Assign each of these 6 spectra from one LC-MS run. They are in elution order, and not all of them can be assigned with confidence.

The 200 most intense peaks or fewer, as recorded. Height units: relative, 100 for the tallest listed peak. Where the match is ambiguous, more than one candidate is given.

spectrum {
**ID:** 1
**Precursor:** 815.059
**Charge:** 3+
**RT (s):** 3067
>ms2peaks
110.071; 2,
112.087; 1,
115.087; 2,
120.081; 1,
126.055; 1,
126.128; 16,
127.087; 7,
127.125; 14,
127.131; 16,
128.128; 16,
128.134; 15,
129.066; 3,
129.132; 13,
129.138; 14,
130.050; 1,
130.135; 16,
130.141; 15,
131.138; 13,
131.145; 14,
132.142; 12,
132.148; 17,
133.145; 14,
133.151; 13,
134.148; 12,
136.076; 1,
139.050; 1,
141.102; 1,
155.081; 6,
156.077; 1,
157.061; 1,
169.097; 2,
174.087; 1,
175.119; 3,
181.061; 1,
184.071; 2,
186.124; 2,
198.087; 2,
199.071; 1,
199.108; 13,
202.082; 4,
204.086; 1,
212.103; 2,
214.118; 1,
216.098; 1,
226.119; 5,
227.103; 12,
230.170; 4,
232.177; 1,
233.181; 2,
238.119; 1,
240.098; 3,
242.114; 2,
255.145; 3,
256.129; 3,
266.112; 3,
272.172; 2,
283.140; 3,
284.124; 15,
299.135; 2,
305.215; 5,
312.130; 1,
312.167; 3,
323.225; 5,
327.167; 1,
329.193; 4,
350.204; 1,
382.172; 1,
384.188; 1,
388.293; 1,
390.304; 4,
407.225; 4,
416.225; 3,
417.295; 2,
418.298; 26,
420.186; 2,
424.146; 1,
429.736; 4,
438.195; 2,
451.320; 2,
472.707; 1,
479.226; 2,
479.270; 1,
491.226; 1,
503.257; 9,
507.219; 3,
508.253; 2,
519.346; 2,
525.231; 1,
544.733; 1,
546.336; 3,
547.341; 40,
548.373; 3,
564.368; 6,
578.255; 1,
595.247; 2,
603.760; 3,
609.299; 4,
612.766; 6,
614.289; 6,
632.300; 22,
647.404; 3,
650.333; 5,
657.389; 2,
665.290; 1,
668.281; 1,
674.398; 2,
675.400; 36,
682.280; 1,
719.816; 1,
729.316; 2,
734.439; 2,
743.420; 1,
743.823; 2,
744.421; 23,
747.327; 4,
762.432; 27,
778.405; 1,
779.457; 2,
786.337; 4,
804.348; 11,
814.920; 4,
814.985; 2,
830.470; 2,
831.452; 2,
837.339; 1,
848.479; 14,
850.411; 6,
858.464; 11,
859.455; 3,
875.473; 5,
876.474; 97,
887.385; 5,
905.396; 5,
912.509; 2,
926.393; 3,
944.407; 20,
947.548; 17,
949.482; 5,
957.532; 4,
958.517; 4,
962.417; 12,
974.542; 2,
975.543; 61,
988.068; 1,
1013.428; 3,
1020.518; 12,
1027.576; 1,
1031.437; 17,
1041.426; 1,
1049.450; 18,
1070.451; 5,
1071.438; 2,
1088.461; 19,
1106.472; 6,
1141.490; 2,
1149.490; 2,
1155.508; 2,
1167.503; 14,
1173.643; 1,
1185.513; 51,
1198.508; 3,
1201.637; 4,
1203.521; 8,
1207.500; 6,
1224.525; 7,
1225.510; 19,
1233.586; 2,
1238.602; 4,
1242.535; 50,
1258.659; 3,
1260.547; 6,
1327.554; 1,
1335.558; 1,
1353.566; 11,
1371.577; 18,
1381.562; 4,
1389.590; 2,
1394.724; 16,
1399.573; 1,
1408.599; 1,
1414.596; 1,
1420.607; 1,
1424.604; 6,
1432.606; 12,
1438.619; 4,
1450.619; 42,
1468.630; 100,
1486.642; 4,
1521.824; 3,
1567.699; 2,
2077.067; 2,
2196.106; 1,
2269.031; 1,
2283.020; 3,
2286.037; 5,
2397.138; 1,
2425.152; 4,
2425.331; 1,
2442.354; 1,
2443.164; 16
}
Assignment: unknown

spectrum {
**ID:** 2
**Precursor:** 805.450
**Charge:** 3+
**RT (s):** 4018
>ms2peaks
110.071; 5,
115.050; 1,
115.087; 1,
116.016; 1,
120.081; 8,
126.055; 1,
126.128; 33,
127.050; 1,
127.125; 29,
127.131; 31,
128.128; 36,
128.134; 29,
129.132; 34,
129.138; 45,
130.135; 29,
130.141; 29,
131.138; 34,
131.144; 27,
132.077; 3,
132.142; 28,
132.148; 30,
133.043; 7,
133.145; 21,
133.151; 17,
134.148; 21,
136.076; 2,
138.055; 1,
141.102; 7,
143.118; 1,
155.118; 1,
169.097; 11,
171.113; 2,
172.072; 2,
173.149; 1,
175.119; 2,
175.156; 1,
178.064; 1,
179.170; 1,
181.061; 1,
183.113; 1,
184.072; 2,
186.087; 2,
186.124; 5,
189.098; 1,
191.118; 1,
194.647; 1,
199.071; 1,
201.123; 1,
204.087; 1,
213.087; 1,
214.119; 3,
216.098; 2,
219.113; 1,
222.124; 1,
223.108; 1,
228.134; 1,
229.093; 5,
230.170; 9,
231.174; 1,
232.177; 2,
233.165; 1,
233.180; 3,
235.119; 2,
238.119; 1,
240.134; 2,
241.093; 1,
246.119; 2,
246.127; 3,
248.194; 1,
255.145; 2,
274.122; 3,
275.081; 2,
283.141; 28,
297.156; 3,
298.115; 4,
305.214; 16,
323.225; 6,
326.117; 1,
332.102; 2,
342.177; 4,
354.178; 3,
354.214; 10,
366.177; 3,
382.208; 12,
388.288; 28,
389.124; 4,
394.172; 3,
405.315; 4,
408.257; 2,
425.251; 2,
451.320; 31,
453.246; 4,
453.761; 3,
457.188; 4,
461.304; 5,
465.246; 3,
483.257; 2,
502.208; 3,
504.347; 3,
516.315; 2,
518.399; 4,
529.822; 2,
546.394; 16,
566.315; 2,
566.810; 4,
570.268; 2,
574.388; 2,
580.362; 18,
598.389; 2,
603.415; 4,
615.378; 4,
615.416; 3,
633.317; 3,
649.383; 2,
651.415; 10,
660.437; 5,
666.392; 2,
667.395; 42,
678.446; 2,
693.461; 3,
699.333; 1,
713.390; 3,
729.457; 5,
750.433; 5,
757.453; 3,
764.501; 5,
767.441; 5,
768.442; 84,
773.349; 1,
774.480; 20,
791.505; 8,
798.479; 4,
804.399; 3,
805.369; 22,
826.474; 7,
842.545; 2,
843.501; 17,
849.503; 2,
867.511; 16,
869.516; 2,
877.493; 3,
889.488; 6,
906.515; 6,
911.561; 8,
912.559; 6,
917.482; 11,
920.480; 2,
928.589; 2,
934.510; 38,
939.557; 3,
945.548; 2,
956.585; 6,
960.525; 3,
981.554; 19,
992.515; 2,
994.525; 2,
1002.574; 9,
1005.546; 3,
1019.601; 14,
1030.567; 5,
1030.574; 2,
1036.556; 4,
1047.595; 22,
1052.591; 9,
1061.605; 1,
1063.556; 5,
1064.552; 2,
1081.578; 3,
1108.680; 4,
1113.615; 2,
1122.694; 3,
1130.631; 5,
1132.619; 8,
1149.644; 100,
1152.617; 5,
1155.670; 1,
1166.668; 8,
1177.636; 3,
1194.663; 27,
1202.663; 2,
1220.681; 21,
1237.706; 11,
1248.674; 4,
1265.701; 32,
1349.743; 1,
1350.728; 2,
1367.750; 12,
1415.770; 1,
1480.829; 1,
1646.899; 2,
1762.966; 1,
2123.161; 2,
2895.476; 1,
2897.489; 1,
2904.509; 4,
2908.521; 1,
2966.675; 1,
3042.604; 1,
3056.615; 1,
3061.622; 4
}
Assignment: K[+304.2071]LGGNC[+57.0215]IFAPANVTSEK[+304.2071]
Confidence in the match: probable
Close rivals: [+304.2071]-KLGGNC[+57.0215]IFAPANVTSEK[+304.2071] [outside chance]
Bond coverage: 15 of 16
Residues whose order the peaks leave open: K1-L2
Assigned peaks, taking the likeliest candidate: 1149.644 -> y8, 768.442 -> y4, 129.138 -> tag reporter, 667.395 -> y3, 934.510 -> b6, 128.128 -> tag reporter, 131.138 -> tag reporter, 129.132 -> tag reporter, 126.128 -> tag reporter, 1265.701 -> b9, 451.320 -> y1, 127.131 -> tag reporter, 132.148 -> tag reporter, 128.134 -> tag reporter, 127.125 -> tag reporter, 130.135 -> tag reporter, 130.141 -> tag reporter, 283.141 -> internal PAN, 132.142 -> tag reporter, 1194.663 -> b8, 131.144 -> tag reporter, 1047.595 -> b7, 1220.681 -> y9, 134.148 -> tag reporter, 133.145 -> tag reporter, 774.480 -> b5, 981.554 -> y6, 580.362 -> y2, 133.151 -> tag reporter, 867.511 -> y5, 305.214 -> tag ion, 546.394 -> b2, 1019.601 -> a7, 382.208 -> internal PANV, 1367.750 -> y10, 169.097 -> internal AP, 917.482 -> b6-NH3, 1237.706 -> a9, 1052.591 -> y7, 1132.619 -> y8-NH3, 1166.668 -> a8, 120.081 -> F immonium, 133.043 -> C(cam) immonium, 141.102 -> internal AP-CO, 906.515 -> a6, 750.433 -> y4-H2O, 660.437 -> b4, 1030.567 -> b7-NH3, 186.124 -> internal NV-CO, 229.093 -> internal GGN, 566.810 -> y8-NH3(2+), 1248.674 -> b9-NH3, 405.315 -> a1, 342.177 -> internal LGGN, 603.415 -> b3, 389.124 -> internal GGNC[+57.0215], 518.399 -> a2, 246.127 -> internal C[+57.0215]I-CO, 354.178 -> internal APAN, 274.122 -> internal C[+57.0215]I, 757.453 -> b5-NH3, 1177.636 -> b8-NH3, 214.119 -> internal NV, 483.257 -> internal PANVT, 425.251 -> y5-H2O(2+), 275.081 -> internal NC[+57.0215], 1646.899 -> b13, 1202.663 -> y9-H2O, 240.134 -> internal APA, 649.383 -> y3-H2O, 332.102 -> internal GNC[+57.0215], 566.315 -> y8-H2O(2+), 172.072 -> internal GN, 171.113 -> internal LG, 849.503 -> y5-H2O, 1350.728 -> y10-NH3, 186.087 -> internal AN, 115.050 -> internal GG, 191.118 -> internal FA-CO, 228.134 -> internal LGG, 201.123 -> internal VT, 219.113 -> internal FA, 183.113 -> internal VT-H2O, 1415.770 -> b11-H2O, 1349.743 -> y10-H2O, 143.118 -> internal LG-CO, 1480.829 -> y11

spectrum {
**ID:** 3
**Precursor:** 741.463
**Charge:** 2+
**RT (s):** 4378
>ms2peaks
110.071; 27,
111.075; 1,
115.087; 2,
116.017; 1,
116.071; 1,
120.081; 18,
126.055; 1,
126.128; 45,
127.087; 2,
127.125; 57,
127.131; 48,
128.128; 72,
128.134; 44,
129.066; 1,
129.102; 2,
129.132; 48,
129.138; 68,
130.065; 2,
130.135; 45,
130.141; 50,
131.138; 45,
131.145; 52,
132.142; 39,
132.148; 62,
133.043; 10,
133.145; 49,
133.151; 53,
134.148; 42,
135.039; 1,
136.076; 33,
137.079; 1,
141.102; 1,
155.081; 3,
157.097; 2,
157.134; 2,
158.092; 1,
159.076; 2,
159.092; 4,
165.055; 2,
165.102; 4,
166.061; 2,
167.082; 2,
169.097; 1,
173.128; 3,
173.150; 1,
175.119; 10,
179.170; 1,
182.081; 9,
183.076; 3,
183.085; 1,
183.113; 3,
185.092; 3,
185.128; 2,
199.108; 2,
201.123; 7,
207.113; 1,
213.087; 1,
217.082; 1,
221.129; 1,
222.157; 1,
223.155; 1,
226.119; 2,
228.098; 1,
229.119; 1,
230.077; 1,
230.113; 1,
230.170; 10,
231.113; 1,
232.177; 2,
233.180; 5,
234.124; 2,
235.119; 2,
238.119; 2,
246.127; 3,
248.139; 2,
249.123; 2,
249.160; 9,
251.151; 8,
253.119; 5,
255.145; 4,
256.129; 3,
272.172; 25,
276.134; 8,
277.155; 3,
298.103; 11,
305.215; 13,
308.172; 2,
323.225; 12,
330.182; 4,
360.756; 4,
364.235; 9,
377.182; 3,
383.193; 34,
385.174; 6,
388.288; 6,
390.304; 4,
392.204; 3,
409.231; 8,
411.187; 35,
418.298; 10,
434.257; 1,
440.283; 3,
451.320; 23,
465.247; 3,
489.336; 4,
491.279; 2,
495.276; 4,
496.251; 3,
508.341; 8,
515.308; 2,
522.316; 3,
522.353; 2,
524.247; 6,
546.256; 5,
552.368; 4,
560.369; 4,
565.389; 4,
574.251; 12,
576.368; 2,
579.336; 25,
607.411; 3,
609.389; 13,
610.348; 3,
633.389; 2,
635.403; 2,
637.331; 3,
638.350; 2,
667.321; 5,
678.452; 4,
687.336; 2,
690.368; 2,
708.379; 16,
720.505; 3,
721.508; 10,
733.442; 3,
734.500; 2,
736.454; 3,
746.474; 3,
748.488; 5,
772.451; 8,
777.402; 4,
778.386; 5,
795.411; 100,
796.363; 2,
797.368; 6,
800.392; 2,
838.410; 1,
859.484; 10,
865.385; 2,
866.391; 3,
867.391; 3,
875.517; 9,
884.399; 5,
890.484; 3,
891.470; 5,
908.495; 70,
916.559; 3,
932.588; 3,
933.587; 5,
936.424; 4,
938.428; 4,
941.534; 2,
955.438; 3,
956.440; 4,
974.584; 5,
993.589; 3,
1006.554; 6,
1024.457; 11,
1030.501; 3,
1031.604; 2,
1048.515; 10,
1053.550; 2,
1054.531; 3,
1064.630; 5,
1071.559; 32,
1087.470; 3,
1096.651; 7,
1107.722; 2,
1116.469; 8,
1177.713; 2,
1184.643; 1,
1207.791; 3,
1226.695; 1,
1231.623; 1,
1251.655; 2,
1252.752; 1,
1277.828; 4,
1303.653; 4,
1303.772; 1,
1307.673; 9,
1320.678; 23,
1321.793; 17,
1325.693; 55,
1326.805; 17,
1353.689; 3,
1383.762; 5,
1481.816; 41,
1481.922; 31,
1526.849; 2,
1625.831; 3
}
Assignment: [+304.2071]-LASGLEVGK[+304.2071]
Confidence in the match: favoured
Close rivals: n/a
Assigned peaks: 128.128 -> tag reporter, 129.138 -> tag reporter, 132.148 -> tag reporter, 127.125 -> tag reporter, 133.151 -> tag reporter, 131.145 -> tag reporter, 130.141 -> tag reporter, 133.145 -> tag reporter, 129.132 -> tag reporter, 127.131 -> tag reporter, 130.135 -> tag reporter, 131.138 -> tag reporter, 126.128 -> tag reporter, 128.134 -> tag reporter, 134.148 -> tag reporter, 132.142 -> tag reporter, 1481.922 -> precursor, 451.320 -> y1, 305.215 -> tag ion, 418.298 -> b1, 875.517 -> b6, 508.341 -> y2, 974.584 -> b7, 1064.630 -> y8, 489.336 -> b2, 390.304 -> a1, 607.411 -> y3, 746.474 -> b5, 736.454 -> y4, 993.589 -> y7, 633.389 -> b4, 1031.604 -> b8, 576.368 -> b3

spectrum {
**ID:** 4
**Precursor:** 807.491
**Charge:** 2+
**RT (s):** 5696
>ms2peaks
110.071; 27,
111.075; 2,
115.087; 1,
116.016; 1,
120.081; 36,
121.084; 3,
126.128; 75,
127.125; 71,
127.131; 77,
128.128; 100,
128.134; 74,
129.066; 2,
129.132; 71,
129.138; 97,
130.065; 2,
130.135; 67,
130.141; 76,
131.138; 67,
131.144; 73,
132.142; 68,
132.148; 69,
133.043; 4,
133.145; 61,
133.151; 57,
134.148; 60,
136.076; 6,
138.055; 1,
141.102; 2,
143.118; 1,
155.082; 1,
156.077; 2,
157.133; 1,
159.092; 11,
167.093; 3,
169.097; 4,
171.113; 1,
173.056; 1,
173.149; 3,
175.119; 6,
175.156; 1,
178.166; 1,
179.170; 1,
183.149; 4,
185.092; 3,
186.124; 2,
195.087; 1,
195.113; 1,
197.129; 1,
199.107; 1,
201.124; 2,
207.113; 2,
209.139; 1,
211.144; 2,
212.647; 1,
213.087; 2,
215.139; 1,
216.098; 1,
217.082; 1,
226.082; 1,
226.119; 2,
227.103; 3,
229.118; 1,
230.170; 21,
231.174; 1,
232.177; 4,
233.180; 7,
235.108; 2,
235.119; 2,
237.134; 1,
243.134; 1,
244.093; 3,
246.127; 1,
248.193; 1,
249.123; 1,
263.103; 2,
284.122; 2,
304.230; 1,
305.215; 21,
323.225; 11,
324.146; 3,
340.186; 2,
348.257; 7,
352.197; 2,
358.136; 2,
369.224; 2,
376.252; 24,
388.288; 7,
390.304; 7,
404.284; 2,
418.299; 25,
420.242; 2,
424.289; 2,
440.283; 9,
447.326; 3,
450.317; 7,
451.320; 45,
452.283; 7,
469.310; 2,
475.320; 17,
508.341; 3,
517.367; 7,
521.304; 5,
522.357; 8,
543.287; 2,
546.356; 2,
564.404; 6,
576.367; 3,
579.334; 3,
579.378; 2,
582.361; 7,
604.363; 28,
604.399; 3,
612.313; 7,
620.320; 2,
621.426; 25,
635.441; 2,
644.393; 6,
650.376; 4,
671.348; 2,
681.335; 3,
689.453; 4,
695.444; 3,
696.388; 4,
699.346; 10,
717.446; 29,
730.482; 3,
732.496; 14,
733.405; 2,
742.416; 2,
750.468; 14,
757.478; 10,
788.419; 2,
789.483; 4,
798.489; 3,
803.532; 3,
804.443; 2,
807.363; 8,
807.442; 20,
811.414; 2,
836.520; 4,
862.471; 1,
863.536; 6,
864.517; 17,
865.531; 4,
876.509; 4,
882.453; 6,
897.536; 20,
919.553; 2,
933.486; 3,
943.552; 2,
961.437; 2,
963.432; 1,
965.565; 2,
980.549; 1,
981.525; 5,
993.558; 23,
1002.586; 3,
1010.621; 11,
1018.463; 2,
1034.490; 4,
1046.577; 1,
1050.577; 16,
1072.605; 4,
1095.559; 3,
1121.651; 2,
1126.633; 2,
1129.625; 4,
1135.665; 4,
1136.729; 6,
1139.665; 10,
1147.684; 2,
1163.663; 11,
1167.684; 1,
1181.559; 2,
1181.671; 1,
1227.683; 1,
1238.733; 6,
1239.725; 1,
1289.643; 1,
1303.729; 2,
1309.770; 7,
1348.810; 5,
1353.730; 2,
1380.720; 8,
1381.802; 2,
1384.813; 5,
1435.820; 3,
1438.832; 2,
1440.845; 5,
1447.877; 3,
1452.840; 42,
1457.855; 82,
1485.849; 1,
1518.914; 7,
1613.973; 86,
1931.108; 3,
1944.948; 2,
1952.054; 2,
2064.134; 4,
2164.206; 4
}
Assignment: [+304.2071]-AVELFEGLK[+304.2071]
Confidence in the match: secure
Close rivals: n/a
Bond coverage: 8 of 8
Residues whose order the peaks leave open: none
Assigned peaks: 128.128 -> tag reporter, 129.138 -> tag reporter, 1613.973 -> precursor, 127.131 -> tag reporter, 130.141 -> tag reporter, 126.128 -> tag reporter, 128.134 -> tag reporter, 131.144 -> tag reporter, 127.125 -> tag reporter, 129.132 -> tag reporter, 132.148 -> tag reporter, 132.142 -> tag reporter, 131.138 -> tag reporter, 130.135 -> tag reporter, 133.145 -> tag reporter, 134.148 -> tag reporter, 133.151 -> tag reporter, 451.320 -> y1, 120.081 -> F immonium, 717.446 -> b4, 604.363 -> b3, 621.426 -> y3, 376.252 -> b1, 993.558 -> b6, 305.215 -> tag ion, 897.536 -> y5, 864.517 -> b5, 475.320 -> b2, 1050.577 -> b7, 750.468 -> y4, 1163.663 -> b8, 1010.621 -> y6, 1139.665 -> y7, 348.257 -> a1, 564.404 -> y2, 1238.733 -> y8, 836.520 -> a5, 689.453 -> a4, 1135.665 -> a8, 447.326 -> a2, 576.367 -> a3, 121.084 -> F immonium iso1, 798.489 -> precursor-H2O(2+), 604.399 -> y3-NH3, 965.565 -> a6, 1121.651 -> y7-H2O

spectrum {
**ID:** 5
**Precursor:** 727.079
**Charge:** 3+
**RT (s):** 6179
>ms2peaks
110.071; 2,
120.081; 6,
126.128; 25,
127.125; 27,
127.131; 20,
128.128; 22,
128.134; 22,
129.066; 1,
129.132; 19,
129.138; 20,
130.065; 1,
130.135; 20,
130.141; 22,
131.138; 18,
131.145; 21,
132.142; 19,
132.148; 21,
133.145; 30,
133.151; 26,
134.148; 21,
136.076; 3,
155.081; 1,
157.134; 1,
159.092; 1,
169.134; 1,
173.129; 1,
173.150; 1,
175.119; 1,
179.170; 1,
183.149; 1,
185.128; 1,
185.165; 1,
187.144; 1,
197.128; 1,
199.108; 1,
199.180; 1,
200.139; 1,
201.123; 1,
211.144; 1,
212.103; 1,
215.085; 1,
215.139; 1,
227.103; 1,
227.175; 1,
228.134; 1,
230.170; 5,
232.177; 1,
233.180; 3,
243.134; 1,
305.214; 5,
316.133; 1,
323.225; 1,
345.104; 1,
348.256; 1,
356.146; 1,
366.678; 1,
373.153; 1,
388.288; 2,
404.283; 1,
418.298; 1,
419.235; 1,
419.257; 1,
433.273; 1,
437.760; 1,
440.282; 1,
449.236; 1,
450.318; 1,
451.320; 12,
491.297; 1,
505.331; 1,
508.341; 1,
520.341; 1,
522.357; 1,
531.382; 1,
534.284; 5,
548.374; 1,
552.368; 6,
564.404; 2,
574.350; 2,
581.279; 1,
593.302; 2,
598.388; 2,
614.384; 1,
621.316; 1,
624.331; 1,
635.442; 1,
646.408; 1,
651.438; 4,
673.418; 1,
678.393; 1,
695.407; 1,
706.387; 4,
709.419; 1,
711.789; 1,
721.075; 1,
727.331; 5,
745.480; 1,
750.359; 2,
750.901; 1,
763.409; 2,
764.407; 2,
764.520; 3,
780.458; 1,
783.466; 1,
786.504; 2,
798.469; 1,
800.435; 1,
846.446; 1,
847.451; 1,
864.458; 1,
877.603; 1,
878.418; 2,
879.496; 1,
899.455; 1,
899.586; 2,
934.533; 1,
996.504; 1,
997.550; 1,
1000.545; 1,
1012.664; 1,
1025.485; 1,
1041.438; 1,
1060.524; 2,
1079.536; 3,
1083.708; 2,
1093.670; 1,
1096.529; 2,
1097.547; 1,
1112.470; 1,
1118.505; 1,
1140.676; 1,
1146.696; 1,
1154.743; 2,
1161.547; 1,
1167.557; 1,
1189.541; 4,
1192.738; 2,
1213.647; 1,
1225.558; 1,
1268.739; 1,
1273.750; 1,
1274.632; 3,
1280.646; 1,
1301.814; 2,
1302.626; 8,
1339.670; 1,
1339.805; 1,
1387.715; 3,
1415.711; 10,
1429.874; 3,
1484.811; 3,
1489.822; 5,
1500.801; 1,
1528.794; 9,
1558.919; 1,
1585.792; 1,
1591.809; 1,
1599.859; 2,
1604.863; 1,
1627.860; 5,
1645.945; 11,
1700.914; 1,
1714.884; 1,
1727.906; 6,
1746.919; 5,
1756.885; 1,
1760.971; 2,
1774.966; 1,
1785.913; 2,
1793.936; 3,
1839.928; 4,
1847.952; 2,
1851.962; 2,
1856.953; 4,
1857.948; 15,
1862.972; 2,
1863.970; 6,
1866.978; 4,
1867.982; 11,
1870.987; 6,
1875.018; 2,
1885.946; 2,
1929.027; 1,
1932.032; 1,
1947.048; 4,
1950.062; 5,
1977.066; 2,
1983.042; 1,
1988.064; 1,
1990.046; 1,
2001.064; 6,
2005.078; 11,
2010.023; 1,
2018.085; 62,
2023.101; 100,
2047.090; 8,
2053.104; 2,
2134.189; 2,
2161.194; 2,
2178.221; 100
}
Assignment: unidentified

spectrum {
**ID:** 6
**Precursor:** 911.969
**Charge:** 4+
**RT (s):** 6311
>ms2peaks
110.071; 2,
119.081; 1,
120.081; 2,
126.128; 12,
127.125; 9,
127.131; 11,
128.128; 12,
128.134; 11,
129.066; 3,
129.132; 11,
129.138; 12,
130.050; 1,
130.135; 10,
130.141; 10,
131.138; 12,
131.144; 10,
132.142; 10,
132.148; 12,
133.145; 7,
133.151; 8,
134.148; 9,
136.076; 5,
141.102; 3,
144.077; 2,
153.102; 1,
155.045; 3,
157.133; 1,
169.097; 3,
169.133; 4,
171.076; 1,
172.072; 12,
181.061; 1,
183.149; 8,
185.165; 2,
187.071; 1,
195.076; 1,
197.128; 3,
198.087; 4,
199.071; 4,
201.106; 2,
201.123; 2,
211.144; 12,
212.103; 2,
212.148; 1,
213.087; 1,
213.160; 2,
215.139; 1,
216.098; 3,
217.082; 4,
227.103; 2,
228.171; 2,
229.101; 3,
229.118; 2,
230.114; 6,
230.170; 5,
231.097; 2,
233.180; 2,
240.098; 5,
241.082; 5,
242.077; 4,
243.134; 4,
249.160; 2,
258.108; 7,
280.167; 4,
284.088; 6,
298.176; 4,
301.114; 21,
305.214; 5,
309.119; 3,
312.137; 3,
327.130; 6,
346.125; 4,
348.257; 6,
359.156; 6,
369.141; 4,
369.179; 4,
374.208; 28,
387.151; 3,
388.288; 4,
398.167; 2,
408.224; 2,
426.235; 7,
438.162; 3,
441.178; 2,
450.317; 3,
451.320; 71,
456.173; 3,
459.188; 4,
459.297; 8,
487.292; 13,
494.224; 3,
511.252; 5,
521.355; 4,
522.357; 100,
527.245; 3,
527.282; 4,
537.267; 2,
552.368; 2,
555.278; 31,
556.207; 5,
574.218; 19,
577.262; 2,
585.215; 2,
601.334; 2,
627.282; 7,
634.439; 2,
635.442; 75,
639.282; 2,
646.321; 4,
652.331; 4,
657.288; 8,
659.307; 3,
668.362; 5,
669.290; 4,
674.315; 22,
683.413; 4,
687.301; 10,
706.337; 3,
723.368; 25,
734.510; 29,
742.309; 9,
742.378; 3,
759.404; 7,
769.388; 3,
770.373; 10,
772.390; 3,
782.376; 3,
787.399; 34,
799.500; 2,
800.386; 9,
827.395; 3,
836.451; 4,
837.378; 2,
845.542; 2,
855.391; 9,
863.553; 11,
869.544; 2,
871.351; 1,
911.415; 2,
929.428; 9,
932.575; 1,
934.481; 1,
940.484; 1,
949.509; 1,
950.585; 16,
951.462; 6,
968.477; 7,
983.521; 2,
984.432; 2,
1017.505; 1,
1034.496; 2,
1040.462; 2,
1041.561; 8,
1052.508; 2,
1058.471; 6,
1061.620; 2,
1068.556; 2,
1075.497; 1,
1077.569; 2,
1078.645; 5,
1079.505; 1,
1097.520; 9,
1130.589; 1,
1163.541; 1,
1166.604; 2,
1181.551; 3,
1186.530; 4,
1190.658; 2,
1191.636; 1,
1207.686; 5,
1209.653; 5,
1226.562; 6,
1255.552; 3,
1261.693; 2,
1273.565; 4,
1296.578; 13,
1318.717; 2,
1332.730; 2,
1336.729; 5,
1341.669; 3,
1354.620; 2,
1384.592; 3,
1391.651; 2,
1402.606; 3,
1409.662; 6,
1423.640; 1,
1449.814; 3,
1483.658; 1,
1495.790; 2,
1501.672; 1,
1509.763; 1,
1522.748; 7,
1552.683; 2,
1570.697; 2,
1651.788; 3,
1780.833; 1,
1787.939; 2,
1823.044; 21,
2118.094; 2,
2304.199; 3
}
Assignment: NGEPLYIPVTQEPAPMTEDLLEEQSEVLAK[+304.2071]
Confidence in the match: secure
Close rivals: n/a
Bond coverage: 19 of 29
Residues whose order the peaks leave open: N1-G2, P8-V9, T10-E12, P13-A14, P15-L20
Assigned peaks: 522.357 -> y2, 635.442 -> y3, 451.320 -> y1, 787.399 -> b7, 555.278 -> internal PVTQE, 734.510 -> y4, 374.208 -> internal PLY, 674.315 -> b6, 301.114 -> b3, 574.218 -> internal PMTED, 950.585 -> y6, 487.292 -> internal PLYI, 172.072 -> b2, 211.144 -> internal PL, 132.148 -> tag reporter, 128.128 -> tag reporter, 131.138 -> tag reporter, 126.128 -> tag reporter, 129.138 -> tag reporter, 129.132 -> tag reporter, 127.131 -> tag reporter, 863.553 -> y5, 128.134 -> tag reporter, 130.135 -> tag reporter, 132.142 -> tag reporter, 130.141 -> tag reporter, 687.301 -> internal PMTEDL, 131.144 -> tag reporter, 770.373 -> b7-NH3, 127.125 -> tag reporter, 134.148 -> tag reporter, 657.288 -> b6-NH3, 133.151 -> tag reporter, 183.149 -> internal PL-CO, 133.145 -> tag reporter, 759.404 -> a7, 426.235 -> internal PVTQ, 627.282 -> internal PAPMTE, 258.108 -> internal QE, 359.156 -> internal TQE, 230.114 -> internal TQ, 284.088 -> b3-NH3, 1078.645 -> y7, 1336.729 -> y9, 240.098 -> internal QE-H2O, 511.252 -> b5, 136.076 -> Y immonium, 1207.686 -> y8, 305.214 -> tag ion, 280.167 -> internal PVT-H2O, 217.082 -> internal SE, 459.188 -> internal PMTE, 346.125 -> internal TED, 683.413 -> internal PLYIPV, 298.176 -> internal PVT, 169.133 -> internal PV-CO, 198.087 -> internal QS-H2O, 646.321 -> a6, 369.141 -> internal EEQ-H2O, 199.071 -> internal SE-H2O, 243.134 -> internal LE, 652.331 -> internal PVTQEP, 197.128 -> internal PV, 155.045 -> b2-NH3, 494.224 -> b5-NH3, 229.101 -> internal PM, 169.097 -> internal PA, 216.098 -> internal QS, 1341.669 -> b12, 387.151 -> internal EEQ, 1449.814 -> y10, 141.102 -> internal PA-CO, 2304.199 -> y18, 769.388 -> b7-H2O, 185.165 -> internal VL-CO, 144.077 -> a2, 1068.556 -> y16(2+), 229.118 -> internal DL, 201.106 -> internal PM-CO, 983.521 -> b9, 201.123 -> internal VT, 398.167 -> b4, 1061.620 -> y7-NH3, 1190.658 -> y8-NH3, 845.542 -> y5-H2O, 1318.717 -> y9-H2O, 212.103 -> internal TQ-H2O, 2118.094 -> y16-H2O, 213.160 -> internal VL, 231.097 -> internal TE, 227.103 -> internal EP, 212.148 -> internal PL iso1, 213.087 -> internal TE-H2O, 932.575 -> y6-H2O, 215.139 -> internal LE-CO, 1509.763 -> b14, 187.071 -> internal GE

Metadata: The sample is from Rattus norvegicus. Conditions of this sample: material: hippocampus; time: young adult (8 weeks old at start); tmt mix: ethanol gavage and water gavage rats; fraction: 9. Cleavage enzyme: trypsin. MS used: Q Exactive HF.